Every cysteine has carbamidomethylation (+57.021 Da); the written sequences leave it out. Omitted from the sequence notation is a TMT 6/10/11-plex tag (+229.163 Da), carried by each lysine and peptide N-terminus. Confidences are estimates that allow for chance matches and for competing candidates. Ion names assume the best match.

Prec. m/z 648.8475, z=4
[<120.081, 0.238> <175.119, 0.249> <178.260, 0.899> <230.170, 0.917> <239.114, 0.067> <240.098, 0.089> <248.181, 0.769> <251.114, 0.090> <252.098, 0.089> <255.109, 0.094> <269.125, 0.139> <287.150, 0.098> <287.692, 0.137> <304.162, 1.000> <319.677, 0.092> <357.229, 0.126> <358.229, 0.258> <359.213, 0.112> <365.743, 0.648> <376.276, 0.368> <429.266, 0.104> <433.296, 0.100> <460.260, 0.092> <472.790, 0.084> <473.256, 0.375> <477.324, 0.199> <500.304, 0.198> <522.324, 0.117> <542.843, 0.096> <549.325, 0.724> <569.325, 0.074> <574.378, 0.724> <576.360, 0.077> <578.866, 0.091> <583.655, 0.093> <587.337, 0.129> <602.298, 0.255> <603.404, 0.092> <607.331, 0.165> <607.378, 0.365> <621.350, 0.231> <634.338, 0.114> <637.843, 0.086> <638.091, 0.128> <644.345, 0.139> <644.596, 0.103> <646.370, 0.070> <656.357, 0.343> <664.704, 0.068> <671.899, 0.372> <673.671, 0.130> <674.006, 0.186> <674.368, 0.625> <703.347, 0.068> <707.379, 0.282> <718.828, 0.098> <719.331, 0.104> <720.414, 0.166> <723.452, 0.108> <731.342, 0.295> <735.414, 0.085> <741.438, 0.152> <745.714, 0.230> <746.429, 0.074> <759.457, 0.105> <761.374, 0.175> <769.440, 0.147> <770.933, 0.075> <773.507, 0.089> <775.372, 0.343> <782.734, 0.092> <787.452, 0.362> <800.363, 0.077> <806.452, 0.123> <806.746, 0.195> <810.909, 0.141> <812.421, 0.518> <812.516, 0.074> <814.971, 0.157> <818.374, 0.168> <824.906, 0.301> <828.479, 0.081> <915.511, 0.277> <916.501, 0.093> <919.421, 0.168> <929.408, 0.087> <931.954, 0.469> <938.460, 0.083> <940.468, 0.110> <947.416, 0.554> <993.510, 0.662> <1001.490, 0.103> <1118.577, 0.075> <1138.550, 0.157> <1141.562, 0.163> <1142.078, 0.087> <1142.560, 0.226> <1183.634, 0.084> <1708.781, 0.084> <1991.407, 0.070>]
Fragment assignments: y1 = 376.276; y2 = 477.324; y3 = 574.378; y3^2 = 287.692; y4^2 = 365.743; y6^2 = 472.790; y7^2 = 522.324; y8^2 = 578.866; y9^2 = 607.378; y10^2 = 671.899; y11^3 = 500.304; y12^3 = 549.325; y14^3 = 621.350; y16^3 = 707.379; y17^3 = 745.714; b1 = 358.229; b2 = 473.256; b3 = 602.298; b4 = 731.342; b5 = 818.374; b6 = 947.416; b10^2 = 718.828; b11^2 = 775.372; b12^2 = 824.906; b14^2 = 931.954; b15^3 = 673.671; y4-NH3^2 = 357.229; y5-NH3 = 828.479; y11-NH3^2 = 741.438; y12-NH3^2 = 814.971; b5-H2O = 800.363; b6-H2O = 929.408; b15-NH3^2 = 1001.490; a4 = 703.347; a6 = 919.421; p-H2O^4 = 644.345; p-NH3^4 = 644.596; imm(F) = 120.081; intact tag = 230.170; b15^3+i = 674.006; b10^2+i = 719.331
Best candidate: QDEESEFREGIVVDRPTK
Probability correct: 99%
Monoisotopic mass: 2591.3597 Da; Precursor mass error: +0.5 ppm; Intensity explained: 49%; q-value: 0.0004; Neutral mass: 2591.361 Da; Residues whose order the peaks leave open: V13-D14

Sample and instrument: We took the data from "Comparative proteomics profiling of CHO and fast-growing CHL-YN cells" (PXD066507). Organism: Cricetulus griseus. Conditions of this sample: tmt channels: CHO-K1-IgG cells, CHL-YN-IgG cells, lung tissue (triplicates); fraction: 23. Proteolytic enzyme: trypsin. Instrument and fragmentation method: Orbitrap Fusion Lumos, HCD.